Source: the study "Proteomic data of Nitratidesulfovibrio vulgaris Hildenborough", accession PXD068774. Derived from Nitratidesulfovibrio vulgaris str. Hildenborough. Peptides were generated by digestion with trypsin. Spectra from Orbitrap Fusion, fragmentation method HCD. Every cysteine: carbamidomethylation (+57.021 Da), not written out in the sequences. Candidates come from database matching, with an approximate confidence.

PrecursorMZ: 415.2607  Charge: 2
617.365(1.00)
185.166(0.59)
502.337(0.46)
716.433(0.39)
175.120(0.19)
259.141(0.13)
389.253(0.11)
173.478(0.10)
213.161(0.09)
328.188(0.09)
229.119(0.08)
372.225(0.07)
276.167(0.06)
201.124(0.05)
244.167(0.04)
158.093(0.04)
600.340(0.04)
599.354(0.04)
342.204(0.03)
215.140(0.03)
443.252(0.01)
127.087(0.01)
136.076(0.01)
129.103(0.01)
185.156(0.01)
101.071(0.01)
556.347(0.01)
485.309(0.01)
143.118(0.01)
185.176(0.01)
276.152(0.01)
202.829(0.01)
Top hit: IVDLLTR (almost certain)
Matched intensity: 93% | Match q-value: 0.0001 | Protein: Adenylosuccinate synthetase (purA, Q725K9) | Protein positions: 19-25 | Precursor neutral mass: 828.507 Da | Order not shown by the fragments: none
Peak annotations: 617.37 is y5 | 185.17 is a2 | 502.34 is y4 | 716.43 is y6 | 175.12 is y1 | 259.14 is y2-NH3 | 389.25 is y3 | 213.16 is b2 | 328.19 is b3 | 229.12 is DL internal | 372.23 is y3-NH3 | 276.17 is y2 | 201.12 is DL-CO internal | 158.09 is y1-NH3 | 600.34 is y5-NH3 | 599.35 is y5-H2O | 342.20 is DLL internal | 215.14 is LT internal | 443.25 is DLLT internal | 485.31 is y4-NH3